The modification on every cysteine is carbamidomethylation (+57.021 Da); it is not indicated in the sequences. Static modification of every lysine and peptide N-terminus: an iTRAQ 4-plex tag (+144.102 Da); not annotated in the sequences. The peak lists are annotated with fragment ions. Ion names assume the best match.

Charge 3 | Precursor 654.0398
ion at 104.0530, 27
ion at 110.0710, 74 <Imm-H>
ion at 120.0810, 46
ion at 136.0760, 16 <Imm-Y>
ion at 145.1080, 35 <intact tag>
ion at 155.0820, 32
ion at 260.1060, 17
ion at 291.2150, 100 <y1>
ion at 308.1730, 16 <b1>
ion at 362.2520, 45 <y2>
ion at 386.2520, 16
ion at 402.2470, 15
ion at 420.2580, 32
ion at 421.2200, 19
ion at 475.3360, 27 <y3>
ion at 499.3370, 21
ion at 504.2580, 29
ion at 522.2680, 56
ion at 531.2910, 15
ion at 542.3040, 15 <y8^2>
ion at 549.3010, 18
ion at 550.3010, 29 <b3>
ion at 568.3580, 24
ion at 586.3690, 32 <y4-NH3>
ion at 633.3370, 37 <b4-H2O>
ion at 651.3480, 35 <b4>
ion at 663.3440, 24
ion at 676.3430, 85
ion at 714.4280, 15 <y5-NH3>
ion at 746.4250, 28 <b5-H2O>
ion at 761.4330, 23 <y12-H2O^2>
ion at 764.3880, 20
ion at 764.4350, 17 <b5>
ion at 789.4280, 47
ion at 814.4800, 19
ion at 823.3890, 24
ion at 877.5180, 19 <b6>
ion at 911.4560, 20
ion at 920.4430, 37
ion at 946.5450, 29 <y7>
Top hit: YLETLLHSQQQLAK - 99%
Modified residues: only the fixed ones
Monoisotopic mass: 1959.1033 Da
Error: -2.9 ppm
Matched intensity: 48%
Source protein: Sorting nexin-1 (Snx1, Q9WV80)
Residues: 496-509
Species: Mus musculus
Measured neutral mass: 1959.098 Da
Stretches of unproven order: L2-E3, S8-Q11

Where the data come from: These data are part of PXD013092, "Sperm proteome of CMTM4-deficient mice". The sample material stems from Mus musculus. Experimental condition: material: sperm; itraq mix: Cmtm4 knockout and wild type. The peptides result from digestion with trypsin. Spectrometer: Q Exactive.